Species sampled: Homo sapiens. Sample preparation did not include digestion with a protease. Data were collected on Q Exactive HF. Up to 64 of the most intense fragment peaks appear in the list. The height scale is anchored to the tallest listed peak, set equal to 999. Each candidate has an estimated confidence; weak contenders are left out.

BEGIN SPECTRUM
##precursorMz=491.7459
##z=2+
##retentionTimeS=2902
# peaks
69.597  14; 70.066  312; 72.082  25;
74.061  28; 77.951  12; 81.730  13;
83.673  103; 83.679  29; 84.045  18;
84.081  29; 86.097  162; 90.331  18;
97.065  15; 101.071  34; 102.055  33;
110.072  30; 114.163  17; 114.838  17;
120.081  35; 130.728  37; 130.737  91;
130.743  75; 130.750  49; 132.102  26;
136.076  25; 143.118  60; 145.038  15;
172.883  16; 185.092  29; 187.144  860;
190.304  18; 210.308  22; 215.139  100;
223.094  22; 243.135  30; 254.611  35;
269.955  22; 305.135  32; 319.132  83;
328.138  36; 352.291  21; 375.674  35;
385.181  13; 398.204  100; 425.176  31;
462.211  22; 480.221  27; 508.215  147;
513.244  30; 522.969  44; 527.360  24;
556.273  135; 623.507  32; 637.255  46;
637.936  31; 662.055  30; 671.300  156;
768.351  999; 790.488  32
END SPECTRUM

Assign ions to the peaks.
132.102 y1 +L; 398.204 y3 +HE; 556.273 y5 +GT; 671.300 y6 +D; 768.351 y7 +P; 215.139 b2 +TL; 243.135 y2-H2O; 375.674 y7-H2O++; 74.061 a1; 187.144 a2; 425.176 internal-GTHE; 508.215 internal-PDGTH; 637.255 internal-PDGTHE; 70.066 imm. P; 84.045 imm. E-H2O; 86.097 imm. L/I; 102.055 imm. E; 110.072 imm. H

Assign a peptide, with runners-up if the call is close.
TLPDGTHEL
Confidence: very high, 99%

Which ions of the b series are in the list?
b2.

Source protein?
Dedicator of cytokinesis protein 4 (DOCK4, Q8N1I0), residues 517 to 525.

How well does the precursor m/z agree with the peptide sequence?
Compared with the calculated m/z (491.7456), the error amounts to +0.5 ppm.

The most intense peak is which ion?
The ion y7 gives the peak at m/z 768.351; it corresponds to the last 7 residues (PDGTHEL), charge 1+.